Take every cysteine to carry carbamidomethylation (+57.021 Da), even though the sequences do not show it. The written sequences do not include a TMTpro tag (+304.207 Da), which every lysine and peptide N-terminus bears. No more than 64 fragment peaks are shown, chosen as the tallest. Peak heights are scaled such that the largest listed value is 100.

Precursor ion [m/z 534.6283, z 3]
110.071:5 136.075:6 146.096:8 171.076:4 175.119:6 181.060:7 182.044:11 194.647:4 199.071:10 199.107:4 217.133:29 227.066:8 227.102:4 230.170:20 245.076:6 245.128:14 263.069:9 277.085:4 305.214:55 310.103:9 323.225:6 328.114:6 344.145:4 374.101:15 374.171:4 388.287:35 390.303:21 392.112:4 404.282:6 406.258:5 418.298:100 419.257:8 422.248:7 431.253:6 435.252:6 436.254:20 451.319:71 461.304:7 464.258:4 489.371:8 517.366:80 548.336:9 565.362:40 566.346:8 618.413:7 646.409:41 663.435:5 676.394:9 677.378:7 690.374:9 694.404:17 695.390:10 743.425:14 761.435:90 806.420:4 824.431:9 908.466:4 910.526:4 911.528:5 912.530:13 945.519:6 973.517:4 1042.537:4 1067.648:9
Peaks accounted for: y1+ = 451.319, y2+ = 565.362, y3+ = 694.404, b1+ = 418.298, b2+ = 517.366, b3+ = 646.409, b4+ = 761.435, b5+ = 908.466, y2-NH3+ = 548.336, y3-H2O+ = 676.394, y3-NH3+ = 677.378, b4-H2O+ = 743.425, b6-CH4SO+ = 973.517, a1+ = 390.303, a2+ = 489.371, a3+ = 618.413, internal ED-H2O = 227.066, internal ED = 245.076, internal DM[Oxidation] = 263.069, internal M[Oxidation]E = 277.085, internal VED = 344.145, internal EDM[Oxidation]-H2O = 374.101, internal EDM[Oxidation] = 392.112, intact tag = 305.214
First choice: LVEDM[Oxidation]ENK, almost certain
Calculated mass: 1600.8628 Da | Mass error: +0.2 ppm | Intensity explained: 64% | Cleavages seen: 7 of 7 | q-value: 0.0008 | Protein's organism: Mus musculus

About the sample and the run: Taxonomy: Mus musculus. Recorded for this sample: material: chondrocytes; extract: total protein (unenriched); fraction: 09. Protein digestion was performed with trypsin. MS/MS acquired on Orbitrap Fusion Lumos.